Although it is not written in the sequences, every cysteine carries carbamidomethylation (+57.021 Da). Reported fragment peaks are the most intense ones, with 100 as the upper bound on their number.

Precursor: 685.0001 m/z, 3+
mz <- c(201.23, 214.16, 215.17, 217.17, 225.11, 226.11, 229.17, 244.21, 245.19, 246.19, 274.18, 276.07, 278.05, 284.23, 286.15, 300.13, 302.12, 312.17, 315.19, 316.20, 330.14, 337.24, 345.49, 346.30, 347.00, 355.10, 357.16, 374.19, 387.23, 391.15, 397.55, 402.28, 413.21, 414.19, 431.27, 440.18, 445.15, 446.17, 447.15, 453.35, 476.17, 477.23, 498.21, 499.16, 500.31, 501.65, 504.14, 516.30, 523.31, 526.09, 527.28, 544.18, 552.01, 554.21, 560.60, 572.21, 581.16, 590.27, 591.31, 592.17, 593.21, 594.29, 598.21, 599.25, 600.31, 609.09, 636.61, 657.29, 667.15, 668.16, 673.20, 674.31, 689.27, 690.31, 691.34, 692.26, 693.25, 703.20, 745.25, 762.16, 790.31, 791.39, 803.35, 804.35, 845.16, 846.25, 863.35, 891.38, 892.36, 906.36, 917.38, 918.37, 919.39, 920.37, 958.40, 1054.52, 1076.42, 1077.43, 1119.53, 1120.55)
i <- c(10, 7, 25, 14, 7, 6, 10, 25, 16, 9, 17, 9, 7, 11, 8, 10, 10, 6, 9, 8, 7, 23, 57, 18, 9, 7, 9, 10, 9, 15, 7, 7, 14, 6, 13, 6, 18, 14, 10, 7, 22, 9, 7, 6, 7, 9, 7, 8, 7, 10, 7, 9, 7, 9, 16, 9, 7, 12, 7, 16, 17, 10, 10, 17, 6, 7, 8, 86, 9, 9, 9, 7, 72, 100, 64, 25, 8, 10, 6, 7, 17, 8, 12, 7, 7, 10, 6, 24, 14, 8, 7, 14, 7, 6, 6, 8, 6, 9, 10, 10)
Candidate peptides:
1) EIGMIFQDPMTSLNPTMK: 0.99
PTMs: none
Molecular formula: C89H145N21O28S3
Calculated mass: 2051.9730 Da
Precursor error: +2.7 ppm
Share of listed intensity explained: 19%
Bond coverage: 10 of 17
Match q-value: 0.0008
Protein: Oligopeptide transport ATP-binding protein OppD (oppD, P24136)
Location: 95-112
Precursor neutral mass: 2051.978 Da
Order not shown by the fragments: E1-G3, F6-D8, P9-M10, P15-T16, M17-K18
Fragment matches: y2 (278.05), y4 (476.17), y5 (590.27), y6 (703.20), y7 (790.31), y8 (891.38), y10 (1119.53), y10++ (560.60), b3 (300.13), b4 (431.27), b5 (544.18), y5-H2O (572.21), b2-H2O (225.11), b4-H2O (413.21), b8-NH3 (917.38), a2 (215.17), b9++ or a5 (516.30), y16++ or a8 (906.36), y4 iso1 (477.23), y7 iso1 (791.39), y8 iso1 (892.36)

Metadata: Organism of origin: Bacillus subtilis subsp. subtilis NCIB 3610 = ATCC 6051 = DSM 10. Conditions of this sample: strain: NCIB 3610; material: pellicle biofilm cells; time: 32 h. Enzyme used for proteolysis: trypsin. Fragmentation type: HCD. Fragments were measured at unit resolution, so match them within 0.5 m/z.